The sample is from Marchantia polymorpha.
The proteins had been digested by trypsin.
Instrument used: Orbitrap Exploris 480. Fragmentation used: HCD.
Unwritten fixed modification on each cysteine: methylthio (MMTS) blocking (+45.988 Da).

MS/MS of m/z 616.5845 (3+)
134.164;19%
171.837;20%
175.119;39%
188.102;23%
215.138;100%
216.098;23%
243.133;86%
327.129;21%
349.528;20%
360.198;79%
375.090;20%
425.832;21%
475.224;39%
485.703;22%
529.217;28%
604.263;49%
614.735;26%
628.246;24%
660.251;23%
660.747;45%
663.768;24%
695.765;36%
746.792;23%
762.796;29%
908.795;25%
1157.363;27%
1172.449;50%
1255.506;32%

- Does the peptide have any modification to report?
  Yes, it has oxidation on M6.

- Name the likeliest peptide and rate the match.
  LENTAM(ox)DSDNHEDGQR (near certain)

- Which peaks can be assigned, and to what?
  175.119 y1 | 188.102 internal NT-CO | 215.138 a2 | 216.098 internal NT | 243.133 b2 | 360.198 y3 | 475.224 y4 | 485.703 y8²⁺ | 529.217 y9²⁺ | 604.263 y5 | 628.246 y11-CH4SO²⁺ | 660.251 y11²⁺ | 663.768 y12-CH4SO²⁺ | 695.765 y12²⁺ | 1172.449 y10

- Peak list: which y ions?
  y1, y3, y4, y5, y8, y9, y10, y11 and y12.

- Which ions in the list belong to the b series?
  b2.